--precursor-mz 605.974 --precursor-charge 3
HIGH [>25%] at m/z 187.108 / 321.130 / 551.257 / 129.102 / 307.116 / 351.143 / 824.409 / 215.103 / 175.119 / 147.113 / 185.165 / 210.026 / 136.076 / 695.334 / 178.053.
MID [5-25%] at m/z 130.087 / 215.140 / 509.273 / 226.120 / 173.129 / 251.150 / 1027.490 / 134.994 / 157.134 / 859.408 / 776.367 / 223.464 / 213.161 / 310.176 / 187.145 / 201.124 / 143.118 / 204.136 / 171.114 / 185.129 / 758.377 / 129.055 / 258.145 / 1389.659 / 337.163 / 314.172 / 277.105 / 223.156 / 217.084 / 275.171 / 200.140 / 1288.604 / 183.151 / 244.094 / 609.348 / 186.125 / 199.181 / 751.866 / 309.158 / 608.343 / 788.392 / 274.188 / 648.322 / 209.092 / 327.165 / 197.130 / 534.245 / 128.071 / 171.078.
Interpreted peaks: 129.10 is y1-H2O, 130.09 is y1-NH3, 136.08 is imm(Y), 147.11 is y1, 187.11 is a2, 215.10 is b2, 310.18 is y2, 314.17 is b3, 695.33 is y12^2, 751.87 is y13^2, 758.38 is y6, 859.41 is b8, 1288.60 is y11, 1389.66 is y12
Rank 1: DVVITSDEAKYGVEYK (prob. 0.99)
PTMs: none
Chemical formula: C81H126N18O29
Intensity explained: 30%
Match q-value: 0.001
From protein: Isoleucine--tRNA ligase, cytoplasmic (ILS1, P09436)
Taxon: Saccharomyces cerevisiae

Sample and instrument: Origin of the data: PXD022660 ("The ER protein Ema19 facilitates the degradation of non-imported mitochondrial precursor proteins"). The study's record names Chlamydomonas reinhardtii and Saccharomyces cerevisiae. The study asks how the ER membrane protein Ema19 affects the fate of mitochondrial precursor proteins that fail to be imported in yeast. The sample: material: cell lysate; medium: full medium with 2% glucose; extract: GFP-Trap co-immunoprecipitation, on-bead tryptic digest. The sample was digested using trypsin. The instrument was Q Exactive HF. The software merged each recognised isotope cluster into one peak at charge 1.